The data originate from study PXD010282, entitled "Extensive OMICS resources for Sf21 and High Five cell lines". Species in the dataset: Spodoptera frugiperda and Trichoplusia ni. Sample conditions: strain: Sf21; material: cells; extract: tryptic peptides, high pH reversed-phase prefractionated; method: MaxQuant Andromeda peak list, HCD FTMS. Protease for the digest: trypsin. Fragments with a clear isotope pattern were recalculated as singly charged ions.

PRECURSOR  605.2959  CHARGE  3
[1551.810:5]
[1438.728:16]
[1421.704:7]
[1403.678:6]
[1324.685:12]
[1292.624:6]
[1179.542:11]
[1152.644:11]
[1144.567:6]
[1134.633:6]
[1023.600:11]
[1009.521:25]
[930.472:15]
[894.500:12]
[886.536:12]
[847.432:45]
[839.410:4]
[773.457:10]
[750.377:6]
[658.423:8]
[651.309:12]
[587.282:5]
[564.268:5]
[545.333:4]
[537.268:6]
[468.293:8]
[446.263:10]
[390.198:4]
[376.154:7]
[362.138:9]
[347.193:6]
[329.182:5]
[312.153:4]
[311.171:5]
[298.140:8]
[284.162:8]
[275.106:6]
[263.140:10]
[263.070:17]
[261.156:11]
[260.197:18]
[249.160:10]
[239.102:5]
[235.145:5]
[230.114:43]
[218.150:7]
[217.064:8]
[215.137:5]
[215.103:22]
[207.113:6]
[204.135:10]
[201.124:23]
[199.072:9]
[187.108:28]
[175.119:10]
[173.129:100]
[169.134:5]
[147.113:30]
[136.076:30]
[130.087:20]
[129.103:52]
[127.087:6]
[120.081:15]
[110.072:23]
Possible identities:
- M(ox)DLNGDEHIDRLELK	secure
PTMs: oxidation on M1; Elemental formula: C75H124N22O28S; Theoretical neutral mass: 1812.8676 Da; Cleavages seen: 10 of 14; Order not shown by the fragments: M1-D2, G5-D6, R11-E13
Interpreted peaks: [(110.072, "immonium H"), (129.103, "y1-H2O"), (130.087, "y1-NH3"), (147.113, "y1"), (199.072, "b2-CH4SO"), (260.197, "y2"), (263.070, "b2"), (376.154, "b3"), (658.423, "y5"), (773.457, "y6"), (886.536, "y7"), (1023.600, "y8"), (1134.633, "y9-H2O"), (1152.644, "y9"), (1324.685, "y11"), (1421.704, "y12-NH3"), (1438.728, "y12"), (1551.810, "y13")]